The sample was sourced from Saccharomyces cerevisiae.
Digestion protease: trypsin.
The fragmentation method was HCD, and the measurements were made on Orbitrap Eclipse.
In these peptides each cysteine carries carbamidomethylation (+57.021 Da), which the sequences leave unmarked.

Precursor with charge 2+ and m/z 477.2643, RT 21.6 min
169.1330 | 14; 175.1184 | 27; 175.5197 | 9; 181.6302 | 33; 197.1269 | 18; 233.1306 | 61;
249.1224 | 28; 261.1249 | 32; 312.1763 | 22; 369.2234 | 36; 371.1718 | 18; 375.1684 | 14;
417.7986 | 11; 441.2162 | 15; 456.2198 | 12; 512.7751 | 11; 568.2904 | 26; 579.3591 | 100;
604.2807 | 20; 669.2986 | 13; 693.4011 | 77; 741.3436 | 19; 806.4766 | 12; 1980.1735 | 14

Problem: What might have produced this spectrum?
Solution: M[Oxidation]INPLPPR
Match probability: 0.99

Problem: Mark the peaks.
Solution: y1 175.1184, b2-64 197.1269, a2 233.1306, b2 261.1249, y3 369.2234, b3 375.1684, y5 579.3591, y6 693.4011

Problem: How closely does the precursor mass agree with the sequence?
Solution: The m/z calculates to 477.2655, so the error is -2.5 ppm.

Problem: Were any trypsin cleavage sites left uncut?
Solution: Zero.

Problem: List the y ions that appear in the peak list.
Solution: y1, y3, y5 and y6.

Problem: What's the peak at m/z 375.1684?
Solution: m/z 375.1684 corresponds to b3, i.e. the first 3 residues (MIN), charge 1+.